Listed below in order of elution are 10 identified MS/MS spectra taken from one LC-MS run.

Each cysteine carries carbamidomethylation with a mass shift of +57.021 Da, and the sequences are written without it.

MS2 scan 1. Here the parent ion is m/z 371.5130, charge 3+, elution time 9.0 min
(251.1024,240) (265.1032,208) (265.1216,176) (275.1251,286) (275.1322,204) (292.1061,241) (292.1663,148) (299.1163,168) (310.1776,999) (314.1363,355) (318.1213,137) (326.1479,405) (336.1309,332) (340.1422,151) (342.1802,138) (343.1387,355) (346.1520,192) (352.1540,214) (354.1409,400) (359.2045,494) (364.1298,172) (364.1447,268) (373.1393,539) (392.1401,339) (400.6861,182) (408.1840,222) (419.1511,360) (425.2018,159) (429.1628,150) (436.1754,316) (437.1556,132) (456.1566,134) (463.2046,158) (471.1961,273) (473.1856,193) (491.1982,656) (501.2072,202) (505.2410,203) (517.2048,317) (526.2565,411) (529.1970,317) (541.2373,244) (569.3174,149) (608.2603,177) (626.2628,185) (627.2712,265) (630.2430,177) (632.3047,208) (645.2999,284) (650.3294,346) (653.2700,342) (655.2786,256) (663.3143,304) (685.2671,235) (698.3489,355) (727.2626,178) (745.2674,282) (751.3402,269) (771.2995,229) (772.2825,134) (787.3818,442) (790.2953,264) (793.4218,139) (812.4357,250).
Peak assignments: 359.2045 (y3), 650.3294 (y5), 787.3818 (y6), 326.1479 (b3), 463.2046 (b4), 342.1802 (y3-17), 505.2410 (y4-17), 632.3047 (y5-18)
Hits:
#1 TSHHQYPSR (prob. 90%)
Elemental formula: C47H69N17O15
Theoretical neutral mass: 1111.5159 Da
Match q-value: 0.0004
Protein's organism: Homo sapiens

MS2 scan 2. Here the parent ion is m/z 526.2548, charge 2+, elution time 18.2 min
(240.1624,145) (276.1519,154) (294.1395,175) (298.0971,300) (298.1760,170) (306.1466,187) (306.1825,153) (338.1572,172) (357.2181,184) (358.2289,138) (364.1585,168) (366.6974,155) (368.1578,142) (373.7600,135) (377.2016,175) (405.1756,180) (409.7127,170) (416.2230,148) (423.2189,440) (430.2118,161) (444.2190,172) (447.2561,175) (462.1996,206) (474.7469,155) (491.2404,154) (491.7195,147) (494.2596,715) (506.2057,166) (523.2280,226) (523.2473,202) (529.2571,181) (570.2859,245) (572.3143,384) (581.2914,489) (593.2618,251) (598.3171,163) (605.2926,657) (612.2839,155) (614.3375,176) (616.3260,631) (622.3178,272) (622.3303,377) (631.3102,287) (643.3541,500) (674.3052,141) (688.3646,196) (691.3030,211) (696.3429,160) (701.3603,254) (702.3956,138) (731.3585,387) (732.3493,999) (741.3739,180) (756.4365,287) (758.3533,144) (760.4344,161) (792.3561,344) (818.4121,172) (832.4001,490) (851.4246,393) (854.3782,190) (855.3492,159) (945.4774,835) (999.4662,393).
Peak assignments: 276.1519 (y2), 423.2189 (y3), 494.2596 (y4), 622.3178 (y5), 851.4246 (y7), 605.2926 (y5-17)
Hits:
#1 EATQQAFEK (prob. 99%)
Elemental formula: C45H70N12O17
Theoretical neutral mass: 1050.4982 Da
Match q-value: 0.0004
Protein's organism: Homo sapiens

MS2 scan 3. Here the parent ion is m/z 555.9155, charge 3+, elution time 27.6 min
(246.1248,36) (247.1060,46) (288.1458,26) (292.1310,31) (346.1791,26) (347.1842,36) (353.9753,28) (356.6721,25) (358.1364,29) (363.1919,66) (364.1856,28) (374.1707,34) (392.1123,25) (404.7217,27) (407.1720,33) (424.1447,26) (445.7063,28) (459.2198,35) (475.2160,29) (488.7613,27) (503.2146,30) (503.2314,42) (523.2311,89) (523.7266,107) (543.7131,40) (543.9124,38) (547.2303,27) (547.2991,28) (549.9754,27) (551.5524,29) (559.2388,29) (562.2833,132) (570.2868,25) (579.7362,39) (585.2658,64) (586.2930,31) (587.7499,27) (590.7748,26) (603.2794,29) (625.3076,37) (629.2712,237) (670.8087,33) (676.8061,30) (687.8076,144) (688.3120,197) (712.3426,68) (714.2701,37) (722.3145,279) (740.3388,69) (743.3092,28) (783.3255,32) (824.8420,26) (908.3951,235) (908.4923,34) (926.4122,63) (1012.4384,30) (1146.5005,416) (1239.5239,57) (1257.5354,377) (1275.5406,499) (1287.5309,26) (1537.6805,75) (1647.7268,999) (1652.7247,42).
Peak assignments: 363.1919 (y3), 246.1248 (y4^2+), 562.2833 (y5), 722.3145 (y6), 908.3951 (y7), 523.2311 (y8^2+), 1146.5005 (y9), 1275.5406 (y10), 687.8076 (y11^2+), 1537.6805 (y12), 292.1310 (b2), 1257.5354 (y10-18), 629.2712 (y10-18^2+), 374.1707 (b3-17), 503.2146 (b4-17), 603.2794 (b5-18), 740.3388 (b6-18), 926.4122 (b7-18), 579.7362 (b9-17^2+), 688.3120 (y11^2+ isotope)
Hits:
#1 QYVETHWCAQSEK (prob. 99%)
Elemental formula: C72H104N20O24S
Theoretical neutral mass: 1664.7253 Da
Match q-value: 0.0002
Protein's organism: Homo sapiens

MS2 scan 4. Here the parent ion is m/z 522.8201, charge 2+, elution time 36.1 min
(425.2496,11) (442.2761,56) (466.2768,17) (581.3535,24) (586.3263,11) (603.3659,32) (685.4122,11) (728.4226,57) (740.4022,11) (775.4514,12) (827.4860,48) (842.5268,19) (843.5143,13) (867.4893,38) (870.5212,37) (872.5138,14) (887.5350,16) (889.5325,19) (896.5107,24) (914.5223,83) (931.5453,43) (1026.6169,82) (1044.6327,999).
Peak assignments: 442.2761 (y4), 931.5453 (y8), 466.2768 (y8^2+), 603.3659 (b5), 870.5212 (b8), 425.2496 (y4-17), 581.3535 (y5-17), 728.4226 (y6-17), 827.4860 (y7-17), 914.5223 (y8-17), 740.4022 (b7-17), 842.5268 (a8), 1044.6327 (prec)
Hits:
#1 ISVFRPGLR (prob. 90%)
Elemental formula: C48H81N15O11
Theoretical neutral mass: 1043.6240 Da
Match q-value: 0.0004
Protein's organism: Homo sapiens

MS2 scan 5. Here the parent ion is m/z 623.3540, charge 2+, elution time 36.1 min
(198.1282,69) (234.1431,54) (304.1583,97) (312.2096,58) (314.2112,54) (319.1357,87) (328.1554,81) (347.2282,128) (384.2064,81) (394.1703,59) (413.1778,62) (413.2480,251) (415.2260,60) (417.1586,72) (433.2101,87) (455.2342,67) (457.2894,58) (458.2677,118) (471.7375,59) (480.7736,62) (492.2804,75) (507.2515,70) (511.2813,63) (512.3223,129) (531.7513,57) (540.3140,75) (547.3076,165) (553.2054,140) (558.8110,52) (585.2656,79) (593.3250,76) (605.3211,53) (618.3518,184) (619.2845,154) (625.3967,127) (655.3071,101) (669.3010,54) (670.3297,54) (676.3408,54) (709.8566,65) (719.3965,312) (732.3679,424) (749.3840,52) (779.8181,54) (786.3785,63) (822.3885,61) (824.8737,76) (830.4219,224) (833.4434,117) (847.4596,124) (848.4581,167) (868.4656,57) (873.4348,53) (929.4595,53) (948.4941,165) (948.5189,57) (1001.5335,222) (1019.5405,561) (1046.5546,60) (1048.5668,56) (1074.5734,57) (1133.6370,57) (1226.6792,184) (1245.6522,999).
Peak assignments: 234.1431 (y2), 347.2282 (y3), 547.3076 (y5), 618.3518 (y6), 719.3965 (y7), 847.4596 (y8), 948.4941 (y9), 1019.5405 (y10), 458.2677 (y4-18), 830.4219 (y8-17), 415.2260 (y8-18^2+), 1001.5335 (y10-18)
Hits:
#1 LLATQTAAELSK (prob. 99%)
Elemental formula: C54H96N14O19
Theoretical neutral mass: 1244.6976 Da
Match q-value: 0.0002
Protein's organism: Homo sapiens

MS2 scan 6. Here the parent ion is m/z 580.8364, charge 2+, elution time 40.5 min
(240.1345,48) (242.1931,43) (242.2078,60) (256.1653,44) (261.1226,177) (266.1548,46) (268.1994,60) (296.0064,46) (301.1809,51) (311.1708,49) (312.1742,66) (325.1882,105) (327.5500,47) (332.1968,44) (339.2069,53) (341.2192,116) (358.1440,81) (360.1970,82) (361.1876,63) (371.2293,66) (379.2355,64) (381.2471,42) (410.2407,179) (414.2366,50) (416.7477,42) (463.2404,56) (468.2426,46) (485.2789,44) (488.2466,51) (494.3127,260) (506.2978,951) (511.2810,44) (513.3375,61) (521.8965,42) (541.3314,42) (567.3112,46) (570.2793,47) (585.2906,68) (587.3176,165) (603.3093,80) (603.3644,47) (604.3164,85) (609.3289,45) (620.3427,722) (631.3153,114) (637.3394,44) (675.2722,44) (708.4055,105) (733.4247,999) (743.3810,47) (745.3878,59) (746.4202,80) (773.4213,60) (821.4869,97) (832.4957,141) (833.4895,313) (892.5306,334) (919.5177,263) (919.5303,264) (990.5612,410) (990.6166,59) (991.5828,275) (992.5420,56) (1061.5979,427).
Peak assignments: 506.2978 (y4), 620.3427 (y5), 733.4247 (y6), 832.4957 (y7), 416.7477 (y7^2+), 919.5303 (y8), 990.5612 (y9), 1061.5979 (y10), 541.3314 (b6), 603.3093 (y5-17), 311.1708 (b4-18), 410.2407 (b5-18), 513.3375 (a6), 261.1226 (int(PY)), 325.1882 (int(LNP)), 371.2293 (int(ASVL)), 414.2366 (int(SVLN))
Hits:
#1 VAASVLNPYVK (prob. 99%)
Elemental formula: C54H89N13O15
Theoretical neutral mass: 1159.6601 Da
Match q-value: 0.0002
Protein's organism: Homo sapiens

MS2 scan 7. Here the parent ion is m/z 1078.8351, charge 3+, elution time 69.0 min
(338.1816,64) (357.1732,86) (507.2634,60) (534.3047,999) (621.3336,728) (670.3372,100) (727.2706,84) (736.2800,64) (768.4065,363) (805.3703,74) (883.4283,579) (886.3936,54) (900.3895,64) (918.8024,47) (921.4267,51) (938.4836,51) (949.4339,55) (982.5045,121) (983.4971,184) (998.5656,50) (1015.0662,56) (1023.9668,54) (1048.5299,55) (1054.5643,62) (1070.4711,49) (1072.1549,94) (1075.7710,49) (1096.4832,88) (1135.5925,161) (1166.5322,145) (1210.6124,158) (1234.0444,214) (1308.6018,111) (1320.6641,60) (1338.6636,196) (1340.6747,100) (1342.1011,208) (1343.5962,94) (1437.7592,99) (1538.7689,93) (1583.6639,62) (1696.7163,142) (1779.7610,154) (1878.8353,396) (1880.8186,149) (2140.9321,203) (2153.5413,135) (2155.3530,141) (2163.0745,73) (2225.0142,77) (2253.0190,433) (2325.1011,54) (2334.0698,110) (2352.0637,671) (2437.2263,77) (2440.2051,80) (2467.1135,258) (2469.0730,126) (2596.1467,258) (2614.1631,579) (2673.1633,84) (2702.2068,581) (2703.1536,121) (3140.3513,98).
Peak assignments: 534.3047 (y4), 621.3336 (y5), 768.4065 (y6), 883.4283 (y7), 982.5045 (y8), 1210.6124 (y10), 1338.6636 (y11), 1437.7592 (y12), 1538.7689 (y13), 338.1816 (b3), 1583.6639 (b13), 1696.7163 (b14), 1070.4711 (b18^2+), 2253.0190 (b19), 2352.0637 (b20), 2467.1135 (b21), 1234.0444 (b21^2+), 2614.1631 (b22), 1320.6641 (y11-18), 938.4836 (y16-18^2+), 727.2706 (b12-17^2+), 1779.7610 (b15-18), 1878.8353 (b16-18), 2334.0698 (b20-18), 2596.1467 (b22-18), 1342.1011 (b23-18^2+), 2225.0142 (a19)
Hits:
#1 HSLEEEDENEEEILTVQDLVDFSPVYR (prob. 90%)
Elemental formula: C140H212N34O54
Theoretical neutral mass: 3233.4888 Da
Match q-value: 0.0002
Protein's organism: Homo sapiens

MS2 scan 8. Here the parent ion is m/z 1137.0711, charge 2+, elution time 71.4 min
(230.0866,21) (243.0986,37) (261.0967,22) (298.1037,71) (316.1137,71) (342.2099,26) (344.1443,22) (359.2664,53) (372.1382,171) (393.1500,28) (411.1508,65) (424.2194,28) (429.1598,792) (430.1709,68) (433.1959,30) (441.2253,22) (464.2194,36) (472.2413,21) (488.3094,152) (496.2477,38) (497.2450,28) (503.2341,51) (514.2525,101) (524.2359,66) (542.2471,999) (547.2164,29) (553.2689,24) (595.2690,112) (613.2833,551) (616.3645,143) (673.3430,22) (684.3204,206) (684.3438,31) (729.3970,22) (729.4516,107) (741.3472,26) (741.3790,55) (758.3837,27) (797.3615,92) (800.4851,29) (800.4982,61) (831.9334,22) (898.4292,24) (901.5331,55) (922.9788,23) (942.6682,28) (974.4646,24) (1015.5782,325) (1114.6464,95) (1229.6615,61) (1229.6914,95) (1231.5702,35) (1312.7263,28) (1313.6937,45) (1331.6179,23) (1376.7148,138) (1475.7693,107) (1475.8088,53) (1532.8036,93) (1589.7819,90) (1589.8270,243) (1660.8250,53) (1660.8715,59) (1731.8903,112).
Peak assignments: 359.2664 (y3), 488.3094 (y4), 616.3645 (y5), 729.4516 (y6), 800.4851 (y7), 901.5331 (y8), 1015.5782 (y9), 1114.6464 (y10), 1229.6615 (y11), 1376.7148 (y12), 1475.7693 (y13), 1532.8036 (y14), 1589.8270 (y15), 1660.8715 (y16), 1731.8903 (y17), 922.9788 (y18^2+), 243.0986 (b2), 372.1382 (b3), 429.1598 (b4), 542.2471 (b5), 613.2833 (b6), 684.3204 (b7), 741.3472 (b8), 729.3970 (y13-18^2+), 758.3837 (y14-17^2+), 411.1508 (b4-18), 524.2359 (b5-18), 595.2690 (b6-18), 344.1443 (a3), 514.2525 (a5), 298.1037 (int(EEG-18)), 316.1137 (int(EEG))
Hits:
#1 (ac)-AEEGIAAGGVM(ox)DVNTALQEVLK (prob. 99%)
Elemental formula: C96H161N25O36S
Theoretical neutral mass: 2272.1257 Da
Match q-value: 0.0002
Protein's organism: Homo sapiens

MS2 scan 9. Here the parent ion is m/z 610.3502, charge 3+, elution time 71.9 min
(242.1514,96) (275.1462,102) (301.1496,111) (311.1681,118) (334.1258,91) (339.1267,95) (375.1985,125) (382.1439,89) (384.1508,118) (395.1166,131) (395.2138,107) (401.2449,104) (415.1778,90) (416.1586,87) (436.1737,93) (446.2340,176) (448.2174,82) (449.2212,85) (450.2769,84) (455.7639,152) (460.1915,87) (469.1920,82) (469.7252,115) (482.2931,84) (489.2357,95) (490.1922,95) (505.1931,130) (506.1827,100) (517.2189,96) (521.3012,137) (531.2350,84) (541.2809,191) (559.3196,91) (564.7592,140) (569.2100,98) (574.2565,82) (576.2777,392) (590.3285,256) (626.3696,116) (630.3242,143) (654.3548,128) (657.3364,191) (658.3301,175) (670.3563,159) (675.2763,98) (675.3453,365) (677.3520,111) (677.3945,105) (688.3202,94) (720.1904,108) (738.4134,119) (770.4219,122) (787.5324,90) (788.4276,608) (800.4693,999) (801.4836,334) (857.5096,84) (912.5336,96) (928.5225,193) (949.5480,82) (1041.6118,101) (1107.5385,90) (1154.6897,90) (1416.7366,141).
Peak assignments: 590.3285 (y5), 800.4693 (y7), 928.5225 (y8), 1041.6118 (y9), 521.3012 (y9^2+), 1154.6897 (y10), 301.1496 (b3), 448.2174 (b4), 576.2777 (b5), 675.3453 (b6), 788.4276 (b7), 657.3364 (b6-18), 770.4219 (b7-18), 242.1514 (int(LQ)), 375.1985 (int(FQV)), 541.2809 (int(PLACV))
Hits:
#1 TQAFQVLLQPLACVLK (prob. 99%)
Elemental formula: C84H141N21O22S
Theoretical neutral mass: 1828.0281 Da
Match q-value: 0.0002
Protein's organism: Homo sapiens

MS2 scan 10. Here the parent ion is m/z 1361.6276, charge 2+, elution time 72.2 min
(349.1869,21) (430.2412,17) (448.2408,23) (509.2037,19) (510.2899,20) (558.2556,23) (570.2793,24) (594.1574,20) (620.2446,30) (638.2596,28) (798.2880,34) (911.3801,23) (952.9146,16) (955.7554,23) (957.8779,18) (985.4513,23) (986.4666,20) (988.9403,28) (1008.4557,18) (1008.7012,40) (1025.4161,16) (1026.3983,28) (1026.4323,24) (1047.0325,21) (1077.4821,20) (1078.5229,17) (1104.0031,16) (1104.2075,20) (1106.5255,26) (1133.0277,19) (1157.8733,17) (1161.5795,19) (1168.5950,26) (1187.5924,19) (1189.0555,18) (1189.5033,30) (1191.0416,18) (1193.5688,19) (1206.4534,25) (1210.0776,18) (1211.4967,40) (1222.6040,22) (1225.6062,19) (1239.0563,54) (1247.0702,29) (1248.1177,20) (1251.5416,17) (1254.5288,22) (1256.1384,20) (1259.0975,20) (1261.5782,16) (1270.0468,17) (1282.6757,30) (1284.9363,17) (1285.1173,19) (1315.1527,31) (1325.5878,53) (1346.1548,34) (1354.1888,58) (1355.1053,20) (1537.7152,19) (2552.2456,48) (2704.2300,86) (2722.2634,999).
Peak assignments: 349.1869 (y3), 509.2037 (y4), 638.2596 (y5), 798.2880 (y6), 911.3801 (y7), 1025.4161 (y8), 1211.4967 (y9), 1537.7152 (y12), 558.2556 (b5), 985.4513 (b9), 620.2446 (y5-18), 2722.2634 (prec)
Hits:
#1 NSIENIANETVNVLWNICECSSR (prob. 90%)
Elemental formula: C112H180N34O41S2
Theoretical neutral mass: 2721.2487 Da
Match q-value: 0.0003
Protein's organism: Homo sapiens

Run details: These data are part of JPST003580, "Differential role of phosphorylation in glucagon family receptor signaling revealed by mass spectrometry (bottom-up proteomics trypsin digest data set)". Sample from Homo sapiens. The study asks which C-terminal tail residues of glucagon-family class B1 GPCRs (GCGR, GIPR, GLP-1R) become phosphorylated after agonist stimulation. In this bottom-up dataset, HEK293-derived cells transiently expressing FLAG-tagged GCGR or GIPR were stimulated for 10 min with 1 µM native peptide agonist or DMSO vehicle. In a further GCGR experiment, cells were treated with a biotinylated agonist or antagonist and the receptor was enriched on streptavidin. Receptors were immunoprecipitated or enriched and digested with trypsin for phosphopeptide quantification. Recorded for this sample: strain: FreeStyle 293-F; material: cells; treatment: glucagon (1-29); dose: 1 µM; time: 10 min. Enzyme used for proteolysis: trypsin.